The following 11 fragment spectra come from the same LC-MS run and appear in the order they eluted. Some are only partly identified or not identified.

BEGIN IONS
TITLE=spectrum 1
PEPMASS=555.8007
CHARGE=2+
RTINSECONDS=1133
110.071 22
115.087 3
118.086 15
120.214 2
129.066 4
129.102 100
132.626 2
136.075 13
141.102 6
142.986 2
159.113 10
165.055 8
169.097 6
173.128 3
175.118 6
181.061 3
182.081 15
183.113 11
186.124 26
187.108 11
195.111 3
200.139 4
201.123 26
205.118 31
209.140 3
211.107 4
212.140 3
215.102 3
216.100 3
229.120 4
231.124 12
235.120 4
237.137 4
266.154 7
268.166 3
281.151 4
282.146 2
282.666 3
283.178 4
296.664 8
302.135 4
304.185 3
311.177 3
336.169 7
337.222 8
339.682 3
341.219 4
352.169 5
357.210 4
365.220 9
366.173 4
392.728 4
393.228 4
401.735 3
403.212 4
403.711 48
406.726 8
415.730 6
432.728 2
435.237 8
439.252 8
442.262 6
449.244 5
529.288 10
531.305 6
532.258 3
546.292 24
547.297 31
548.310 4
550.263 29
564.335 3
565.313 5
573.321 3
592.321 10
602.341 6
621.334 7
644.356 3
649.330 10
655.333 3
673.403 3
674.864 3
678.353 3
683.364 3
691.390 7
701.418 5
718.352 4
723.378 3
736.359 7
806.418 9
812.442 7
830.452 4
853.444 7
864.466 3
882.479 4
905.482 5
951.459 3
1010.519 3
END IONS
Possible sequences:
#1 EVAKHPPAVY (confident)
Fragment matches: 110.071 [immonium H]; 136.075 [immonium Y]; 182.081 [y1]; 201.123 [a2]; 211.107 [b2-H2O]; 229.120 [b2]; 268.166 [internal-PAV]; 281.151 [y2]; 282.146 [b3-H2O]; 365.220 [internal-PPAV]; 403.212 [internal-HPPA]; 406.726 [b8-H2O^2]; 415.730 [b8^2]; 449.244 [y4]; 546.292 [y5]; 547.297 [precursor-NH3^2]; 565.313 [b5]; 644.356 [b6-H2O]; 683.364 [y6]; 812.442 [b8-H2O]; 830.452 [b8]; 882.479 [y8]

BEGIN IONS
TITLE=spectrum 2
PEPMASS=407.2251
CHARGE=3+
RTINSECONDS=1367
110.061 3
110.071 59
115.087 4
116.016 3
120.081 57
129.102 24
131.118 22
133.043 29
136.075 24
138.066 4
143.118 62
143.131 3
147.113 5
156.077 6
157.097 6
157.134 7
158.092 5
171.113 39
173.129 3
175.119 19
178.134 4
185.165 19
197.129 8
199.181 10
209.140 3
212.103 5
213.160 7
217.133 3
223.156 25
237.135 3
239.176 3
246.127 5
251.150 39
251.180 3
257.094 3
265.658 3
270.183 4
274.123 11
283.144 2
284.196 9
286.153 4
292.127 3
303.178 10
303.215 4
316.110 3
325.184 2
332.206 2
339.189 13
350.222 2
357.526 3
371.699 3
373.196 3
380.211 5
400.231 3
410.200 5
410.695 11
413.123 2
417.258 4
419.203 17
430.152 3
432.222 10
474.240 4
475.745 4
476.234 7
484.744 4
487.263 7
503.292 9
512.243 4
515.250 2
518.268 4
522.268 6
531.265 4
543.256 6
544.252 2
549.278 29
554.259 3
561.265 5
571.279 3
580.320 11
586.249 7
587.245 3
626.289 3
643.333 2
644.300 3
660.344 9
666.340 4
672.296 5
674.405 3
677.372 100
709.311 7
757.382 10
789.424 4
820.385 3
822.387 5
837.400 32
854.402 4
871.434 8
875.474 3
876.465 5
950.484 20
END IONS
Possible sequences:
#1 VAVLC(cam)PYNRK (confident)
Fragment matches: 129.102 [y1-H2O]; 133.043 [immonium C(cam)]; 136.075 [immonium Y]; 143.118 [a2]; 147.113 [y1]; 171.113 [b2]; 270.183 [b3]; 284.196 [internal-AVL]; 303.215 [y2]; 339.189 [y5^2]; 400.231 [y3-NH3]; 410.695 [y6-NH3^2]; 417.258 [y3]; 419.203 [y6^2]; 475.745 [y7^2]; 531.265 [internal-PYNR]; 580.320 [y4]; 660.344 [y5-NH3]; 677.372 [y5]; 820.385 [y6-NH3]; 837.400 [y6]; 950.484 [y7]

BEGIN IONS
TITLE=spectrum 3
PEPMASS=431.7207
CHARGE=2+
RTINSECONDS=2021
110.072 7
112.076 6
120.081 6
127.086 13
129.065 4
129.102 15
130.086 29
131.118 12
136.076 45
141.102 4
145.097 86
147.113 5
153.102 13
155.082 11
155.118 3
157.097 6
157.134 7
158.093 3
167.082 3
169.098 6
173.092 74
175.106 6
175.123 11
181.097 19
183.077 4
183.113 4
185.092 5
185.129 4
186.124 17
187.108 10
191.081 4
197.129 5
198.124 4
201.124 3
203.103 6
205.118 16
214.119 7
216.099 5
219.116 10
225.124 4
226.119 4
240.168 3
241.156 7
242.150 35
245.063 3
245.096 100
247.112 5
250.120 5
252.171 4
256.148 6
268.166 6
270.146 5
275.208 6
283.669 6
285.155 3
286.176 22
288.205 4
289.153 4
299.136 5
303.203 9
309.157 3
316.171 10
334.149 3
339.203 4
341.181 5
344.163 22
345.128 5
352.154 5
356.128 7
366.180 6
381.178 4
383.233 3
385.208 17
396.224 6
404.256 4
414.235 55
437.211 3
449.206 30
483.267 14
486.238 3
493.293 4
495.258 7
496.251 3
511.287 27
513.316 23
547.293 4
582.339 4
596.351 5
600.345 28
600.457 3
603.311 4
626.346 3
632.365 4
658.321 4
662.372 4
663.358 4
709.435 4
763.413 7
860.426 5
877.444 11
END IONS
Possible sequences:
#1 TALQPM(ox)VS (confident)
Fragment matches: 145.097 [a2]; 155.082 [b2-H2O]; 173.092 [b2]; 187.108 [y2-H2O]; 205.118 [y2]; 268.166 [b3-H2O]; 286.176 [b3]; 339.203 [internal-LQP]; 344.163 [internal-PM(ox)V]; 352.154 [y3]; 385.208 [y4-CH4SO]; 396.224 [b4-H2O]; 414.235 [b4]; 449.206 [y4]; 486.238 [internal-LQPM(ox)]; 511.287 [b5]; 626.346 [y6-CH4SO]; 658.321 [b6]

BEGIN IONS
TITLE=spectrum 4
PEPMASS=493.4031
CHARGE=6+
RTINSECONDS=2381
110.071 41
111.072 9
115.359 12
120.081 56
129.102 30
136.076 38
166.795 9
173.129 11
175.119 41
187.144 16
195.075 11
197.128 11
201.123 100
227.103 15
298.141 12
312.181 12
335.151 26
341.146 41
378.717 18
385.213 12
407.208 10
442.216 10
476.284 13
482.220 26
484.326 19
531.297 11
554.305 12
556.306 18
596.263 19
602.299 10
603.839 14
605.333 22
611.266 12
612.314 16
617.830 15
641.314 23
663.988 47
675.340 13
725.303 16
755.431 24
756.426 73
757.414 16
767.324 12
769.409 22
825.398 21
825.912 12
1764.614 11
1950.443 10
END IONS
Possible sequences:
#1 SRYPHKPEIN(deam)STTHPGADLQENFC(cam)R (probable)
Fragment matches: 110.071 [immonium H]; 120.081 [immonium F]; 136.076 [immonium Y]; 175.119 [y1]; 335.151 [y2]; 341.146 [internal-PGAD]; 385.213 [b6^2]; 407.208 [b3]; 482.220 [y3]; 596.263 [y4]; 612.314 [b10^2]; 641.314 [b5]; 663.988 [b18^3]; 725.303 [y5]; 769.409 [b6]; 825.398 [b14^2]

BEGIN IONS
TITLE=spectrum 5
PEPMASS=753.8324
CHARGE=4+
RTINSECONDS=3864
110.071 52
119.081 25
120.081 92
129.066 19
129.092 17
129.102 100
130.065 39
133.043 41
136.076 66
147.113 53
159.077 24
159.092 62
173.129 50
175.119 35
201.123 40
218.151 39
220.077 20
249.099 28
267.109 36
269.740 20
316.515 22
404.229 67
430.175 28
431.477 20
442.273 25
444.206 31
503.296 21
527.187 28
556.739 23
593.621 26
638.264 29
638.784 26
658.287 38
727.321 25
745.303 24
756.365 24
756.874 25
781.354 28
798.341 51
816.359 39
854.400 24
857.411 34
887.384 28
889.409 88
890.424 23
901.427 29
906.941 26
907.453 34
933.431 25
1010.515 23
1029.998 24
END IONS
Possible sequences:
#1 EHYN(deam)LSAATC(cam)SPGQM(ox)C(cam)GHYTQVVWAK (possible)
#2 EHYN(deam)LSAATC(cam)SP(ox)GQMC(cam)GHYTQVVWAK (possible)
Fragment matches (best match): 110.071 [immonium H]; 129.102 [y1-H2O]; 133.043 [immonium C(cam)]; 136.076 [immonium Y]; 147.113 [y1]; 159.077 [internal-SA]; 159.092 [immonium W]; 201.123 [y2-NH3]; 218.151 [y2]; 249.099 [b2-H2O]; 267.109 [b2]; 404.229 [y3]; 430.175 [b3]; 444.206 [b8^2]; 503.296 [y4]; 527.187 [b4-H2O]; 658.287 [b5]; 745.303 [b6]; 798.341 [b7-H2O]; 816.359 [b7]; 857.411 [y15-CH4SO^2]; 887.384 [b8]; 889.409 [y15^2]

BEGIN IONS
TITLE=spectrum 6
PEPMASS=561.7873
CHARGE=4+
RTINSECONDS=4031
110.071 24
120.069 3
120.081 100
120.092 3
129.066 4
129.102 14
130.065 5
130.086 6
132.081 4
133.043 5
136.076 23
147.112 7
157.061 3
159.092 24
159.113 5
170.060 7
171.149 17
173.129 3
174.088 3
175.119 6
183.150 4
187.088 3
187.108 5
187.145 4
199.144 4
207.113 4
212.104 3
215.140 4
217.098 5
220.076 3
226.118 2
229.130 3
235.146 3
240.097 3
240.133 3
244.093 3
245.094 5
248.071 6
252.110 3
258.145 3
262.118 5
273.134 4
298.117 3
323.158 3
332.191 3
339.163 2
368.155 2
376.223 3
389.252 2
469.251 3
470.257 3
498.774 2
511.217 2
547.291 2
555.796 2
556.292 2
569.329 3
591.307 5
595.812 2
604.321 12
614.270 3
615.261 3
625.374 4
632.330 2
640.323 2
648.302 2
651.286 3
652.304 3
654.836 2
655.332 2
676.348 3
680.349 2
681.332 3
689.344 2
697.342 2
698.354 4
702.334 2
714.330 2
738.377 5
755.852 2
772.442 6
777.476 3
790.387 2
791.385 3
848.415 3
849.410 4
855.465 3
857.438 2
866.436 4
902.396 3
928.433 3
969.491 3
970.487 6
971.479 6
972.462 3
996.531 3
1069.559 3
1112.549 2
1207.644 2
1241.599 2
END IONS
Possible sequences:
#1 NSLQN(deam)YTITPNSHFHVLTR at M+1 (unlikely)
#2 N(deam)SLQNYTITPNSHFHVLTR at M+1 (unlikely)
#3 NSLQ(deam)NYTITPNSHFHVLTR at M+1 (unlikely)
Fragment matches (best match): 110.071 [immonium H]; 120.081 [immonium F]; 136.076 [immonium Y]; 174.088 [a2]; 175.119 [y1]; 389.252 [y3]; 498.774 [y8^2]; 547.291 [y9-NH3^2]; 555.796 [y9^2]; 595.812 [y10-NH3^2]; 604.321 [y10^2]; 625.374 [y5]; 654.836 [y11^2]; 655.332 [y11^2 M+1]; 772.442 [y6]; 996.531 [y8]; 1207.644 [y10]

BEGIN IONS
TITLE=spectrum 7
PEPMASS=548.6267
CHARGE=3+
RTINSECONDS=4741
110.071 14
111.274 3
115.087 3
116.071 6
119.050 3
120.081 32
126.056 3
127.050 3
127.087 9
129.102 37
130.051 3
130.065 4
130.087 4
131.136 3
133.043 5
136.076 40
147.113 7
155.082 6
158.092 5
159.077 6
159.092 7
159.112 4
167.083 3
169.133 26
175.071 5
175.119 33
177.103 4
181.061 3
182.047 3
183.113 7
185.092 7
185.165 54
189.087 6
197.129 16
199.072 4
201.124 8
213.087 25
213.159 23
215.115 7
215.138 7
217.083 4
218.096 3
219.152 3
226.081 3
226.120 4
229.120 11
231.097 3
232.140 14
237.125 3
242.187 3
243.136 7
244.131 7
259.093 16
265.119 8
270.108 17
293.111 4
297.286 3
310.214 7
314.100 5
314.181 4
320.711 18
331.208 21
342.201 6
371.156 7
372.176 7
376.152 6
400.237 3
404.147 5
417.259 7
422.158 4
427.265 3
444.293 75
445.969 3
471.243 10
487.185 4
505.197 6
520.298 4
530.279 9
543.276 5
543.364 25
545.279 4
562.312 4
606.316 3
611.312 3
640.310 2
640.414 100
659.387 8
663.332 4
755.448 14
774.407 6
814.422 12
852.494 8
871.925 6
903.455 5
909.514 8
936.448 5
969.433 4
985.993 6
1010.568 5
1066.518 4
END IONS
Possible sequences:
#1 VIEEYTGPDPVLVGR (confident)
Fragment matches: 127.087 [internal-GP-CO]; 136.076 [immonium Y]; 155.082 [internal-GP]; 158.092 [y1-NH3]; 159.077 [internal-TG]; 169.133 [internal-PV-CO]; 175.119 [y1]; 185.092 [internal-PD-CO]; 185.165 [a2]; 197.129 [internal-PV]; 213.087 [internal-PD]; 213.159 [b2]; 215.115 [y2-NH3]; 215.138 [internal-IE-CO]; 231.097 [internal-EE-CO]; 232.140 [y2]; 237.125 [internal-YT-CO]; 243.136 [internal-IE]; 259.093 [internal-EE]; 265.119 [internal-YT]; 270.108 [internal-GPD]; 293.111 [internal-EY]; 310.214 [internal-PVL]; 314.181 [y3-NH3]; 320.711 [y6^2]; 331.208 [y3]; 342.201 [b3]; 371.156 [internal-TGPD]; 372.176 [internal-IEE]; 404.147 [internal-EEY-H2O]; 422.158 [internal-EEY]; 427.265 [y4-NH3]; 444.293 [y4]; 471.243 [b4]; 543.364 [y5]; 640.414 [y6]; 755.448 [y7]; 852.494 [y8]; 909.514 [y9]; 1010.568 [y10]

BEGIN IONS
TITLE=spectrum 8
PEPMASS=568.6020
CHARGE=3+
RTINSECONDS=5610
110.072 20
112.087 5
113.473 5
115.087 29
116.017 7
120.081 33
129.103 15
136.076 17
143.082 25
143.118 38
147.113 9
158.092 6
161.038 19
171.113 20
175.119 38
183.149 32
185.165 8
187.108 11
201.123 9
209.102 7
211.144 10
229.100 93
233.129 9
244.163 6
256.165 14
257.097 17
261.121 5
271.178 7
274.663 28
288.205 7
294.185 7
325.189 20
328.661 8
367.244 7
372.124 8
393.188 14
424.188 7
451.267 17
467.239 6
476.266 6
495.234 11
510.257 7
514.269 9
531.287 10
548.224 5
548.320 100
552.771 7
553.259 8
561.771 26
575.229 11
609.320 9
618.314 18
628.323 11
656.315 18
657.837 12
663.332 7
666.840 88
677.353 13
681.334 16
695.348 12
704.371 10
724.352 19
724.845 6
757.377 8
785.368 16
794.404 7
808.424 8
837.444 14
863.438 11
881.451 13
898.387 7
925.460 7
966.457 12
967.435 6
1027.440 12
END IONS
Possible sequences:
#1 C(pyrocam)IDPIRC(cam)EEPYLR (likely)
Fragment matches: 112.087 [immonium R-NH3]; 116.017 [a1]; 136.076 [immonium Y]; 158.092 [y1-NH3]; 175.119 [y1]; 183.149 [internal-PI-CO]; 211.144 [internal-PI]; 229.100 [a2]; 233.129 [internal-PY-CO]; 257.097 [b2]; 261.121 [internal-PY]; 271.178 [y2-NH3]; 274.663 [y4^2]; 288.205 [y2]; 367.244 [internal-PIR]; 372.124 [b3]; 451.267 [y3]; 531.287 [y4-NH3]; 548.320 [y4]; 552.771 [y8-H2O^2]; 553.259 [y8-NH3^2]; 561.771 [y8^2]; 575.229 [internal-RC(cam)EE]; 618.314 [y9^2]; 656.315 [internal-PIRC(cam)E]; 657.837 [y10-H2O^2]; 666.840 [y10^2]; 677.353 [y5]; 724.352 [y11^2]; 898.387 [b7]; 1027.440 [b8]

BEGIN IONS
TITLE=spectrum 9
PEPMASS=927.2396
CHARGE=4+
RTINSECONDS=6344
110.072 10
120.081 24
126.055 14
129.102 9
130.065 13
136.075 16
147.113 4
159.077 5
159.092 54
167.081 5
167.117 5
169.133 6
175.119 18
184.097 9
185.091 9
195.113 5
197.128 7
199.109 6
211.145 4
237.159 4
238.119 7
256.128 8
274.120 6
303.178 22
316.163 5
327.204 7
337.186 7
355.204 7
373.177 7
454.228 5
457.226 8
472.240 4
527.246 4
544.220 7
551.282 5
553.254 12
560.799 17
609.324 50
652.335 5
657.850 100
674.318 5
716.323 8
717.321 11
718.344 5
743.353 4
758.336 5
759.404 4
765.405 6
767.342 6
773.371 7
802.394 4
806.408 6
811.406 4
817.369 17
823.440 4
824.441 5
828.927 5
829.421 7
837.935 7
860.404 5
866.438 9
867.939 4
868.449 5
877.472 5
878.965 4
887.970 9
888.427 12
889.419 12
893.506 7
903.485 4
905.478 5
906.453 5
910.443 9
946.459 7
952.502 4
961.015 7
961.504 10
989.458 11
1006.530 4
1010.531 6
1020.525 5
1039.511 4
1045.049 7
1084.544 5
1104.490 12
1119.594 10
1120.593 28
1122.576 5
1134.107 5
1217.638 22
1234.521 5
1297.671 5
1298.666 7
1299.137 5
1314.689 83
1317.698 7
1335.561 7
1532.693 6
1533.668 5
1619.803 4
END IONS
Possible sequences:
#1 VPSAPPQEVTLKPGN(deam)GTVFVSWVPPPAENHNGIIR (likely)
Fragment matches: 110.072 [immonium H]; 120.081 [immonium F]; 159.077 [internal-SA]; 159.092 [immonium W]; 167.081 [internal-PS-H2O]; 167.117 [internal-PP-CO]; 169.133 [a2]; 175.119 [y1]; 185.091 [internal-PS]; 195.113 [internal-PP]; 197.128 [b2]; 238.119 [internal-PSA-H2O]; 256.128 [internal-PSA]; 274.120 [internal-SW]; 327.204 [a4]; 337.186 [b4-H2O]; 355.204 [b4]; 454.228 [internal-PQEV]; 527.246 [internal-PGN(deam)GTV]; 551.282 [internal-PPQEV]; 560.799 [y10^2]; 609.324 [y11^2]; 652.335 [internal-PPQEVT]; 657.850 [y12^2]; 806.408 [b8]; 823.440 [y7]; 824.441 [y7 M+1]; 828.927 [b17-H2O^2]; 829.421 [b17-NH3^2]; 837.935 [b17^2]; 878.965 [b18-NH3^2]; 905.478 [b9]; 952.502 [y8]; 961.015 [b19^2]; 1006.530 [b10]; 1010.531 [b20^2]; 1045.049 [b21-H2O^2]; 1119.594 [b11]; 1120.593 [y10]; 1217.638 [y11]; 1297.671 [y12-NH3]; 1298.666 [y12-NH3 M+1]; 1314.689 [y12]

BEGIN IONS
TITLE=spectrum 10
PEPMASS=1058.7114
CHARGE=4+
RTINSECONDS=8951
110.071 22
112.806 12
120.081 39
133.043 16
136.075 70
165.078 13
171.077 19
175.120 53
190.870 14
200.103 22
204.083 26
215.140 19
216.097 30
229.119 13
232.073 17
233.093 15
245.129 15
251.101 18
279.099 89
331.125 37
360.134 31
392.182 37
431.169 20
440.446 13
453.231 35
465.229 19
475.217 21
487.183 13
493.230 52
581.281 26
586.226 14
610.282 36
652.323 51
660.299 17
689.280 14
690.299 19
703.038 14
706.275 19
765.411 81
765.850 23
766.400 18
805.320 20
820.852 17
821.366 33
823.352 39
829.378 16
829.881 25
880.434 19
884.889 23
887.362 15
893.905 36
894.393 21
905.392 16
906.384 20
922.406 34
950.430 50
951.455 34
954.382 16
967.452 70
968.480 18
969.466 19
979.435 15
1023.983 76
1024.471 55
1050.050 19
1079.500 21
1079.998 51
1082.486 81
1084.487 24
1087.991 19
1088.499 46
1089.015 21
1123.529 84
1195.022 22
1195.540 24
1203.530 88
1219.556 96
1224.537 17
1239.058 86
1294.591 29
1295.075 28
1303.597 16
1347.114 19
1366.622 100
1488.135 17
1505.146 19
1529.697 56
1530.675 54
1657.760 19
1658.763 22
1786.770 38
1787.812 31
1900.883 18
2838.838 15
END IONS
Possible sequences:
#1 YN(deam)LTSQDVGSGTSNNSQ(deam)AC(cam)AQFLEQYFHDSDLAQFMR (unlikely)
#2 YN(deam)LTSQDVGSGTSNN(deam)SQAC(cam)AQFLEQYFHDSDLAQFMR (unlikely)
#3 YN(deam)LTSQDVGSGTSN(deam)NSQAC(cam)AQFLEQYFHDSDLAQFMR (unlikely)
Fragment matches (best match): 110.071 [immonium H]; 120.081 [immonium F]; 133.043 [immonium C(cam)]; 136.075 [immonium Y]; 175.120 [y1]; 200.103 [internal-AQ]; 215.140 [internal-LT]; 216.097 [internal-SQ]; 229.119 [internal-N(deam)L]; 251.101 [a2]; 279.099 [b2]; 331.125 [internal-SQD]; 360.134 [internal-C(cam)AQ]; 392.182 [b3]; 431.169 [internal-AC(cam)AQ]; 453.231 [y3]; 475.217 [b4-H2O]; 493.230 [b4]; 581.281 [y4]; 610.282 [y10^2]; 652.323 [y5]; 690.299 [b6-H2O]; 765.411 [y6]; 820.852 [y13-NH3^2]; 823.352 [b7]; 829.378 [y13^2]; 829.881 [y13^2 M+1]; 880.434 [y7]; 884.889 [y14-H2O^2]; 893.905 [y14^2]; 905.392 [b8-NH3]; 922.406 [b8]; 950.430 [y15^2]; 967.452 [y8]; 979.435 [b9]; 1023.983 [y16^2]; 1079.500 [y17-NH3^2]; 1079.998 [y17-NH3^2 M+1]; 1082.486 [y9]; 1087.991 [y17^2]; 1088.499 [y17^2 M+1]; 1123.529 [y18^2]; 1195.022 [y19-NH3^2]; 1203.530 [y19^2]; 1219.556 [y10]; 1224.537 [b12]; 1239.058 [y20^2]; 1294.591 [y21-H2O^2]; 1295.075 [y21-NH3^2]; 1303.597 [y21^2]; 1347.114 [y22^2]; 1366.622 [y11]; 1529.697 [y12]; 1657.760 [y13]; 1658.763 [y13 M+1]; 1786.770 [y14]

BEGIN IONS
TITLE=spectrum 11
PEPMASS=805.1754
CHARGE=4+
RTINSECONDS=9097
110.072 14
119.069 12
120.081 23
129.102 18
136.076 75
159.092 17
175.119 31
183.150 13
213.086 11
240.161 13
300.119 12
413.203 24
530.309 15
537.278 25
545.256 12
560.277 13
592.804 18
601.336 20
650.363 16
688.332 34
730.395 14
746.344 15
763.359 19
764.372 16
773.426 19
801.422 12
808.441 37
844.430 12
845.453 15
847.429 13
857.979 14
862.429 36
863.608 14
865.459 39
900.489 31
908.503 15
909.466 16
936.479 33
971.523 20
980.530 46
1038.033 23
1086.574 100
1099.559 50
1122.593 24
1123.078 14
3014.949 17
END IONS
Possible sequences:
#1 EGKEYGVVLAPDGSTVAVEPLLAGLEAGLQGR with a sodium ion in place of a proton (+21.982 Da); the site is not settled (possible)
Fragment matches: 136.076 [immonium Y]; 175.119 [y1]; 213.086 [internal-PD]; 530.309 [y5]; 601.336 [y6]; 730.395 [y7]; 746.344 [b7-NH3]; 763.359 [b7]; 808.441 [y16^2]; 844.430 [b8-H2O]; 857.979 [y17^2]; 862.429 [b8]; 900.489 [y9]; 908.503 [y18^2]; 971.523 [y10]; 980.530 [y20^2]; 1038.033 [y21^2]; 1086.574 [y22^2]

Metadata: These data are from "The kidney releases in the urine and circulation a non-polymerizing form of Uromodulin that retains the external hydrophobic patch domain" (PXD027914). Material from Homo sapiens was analysed. The sample: material: urine; method: Orbitrap Exploris 480, FAIMS 3 compensation voltages, 180 min gradient. Protease used: trypsin. MS/MS fragmentation: HCD.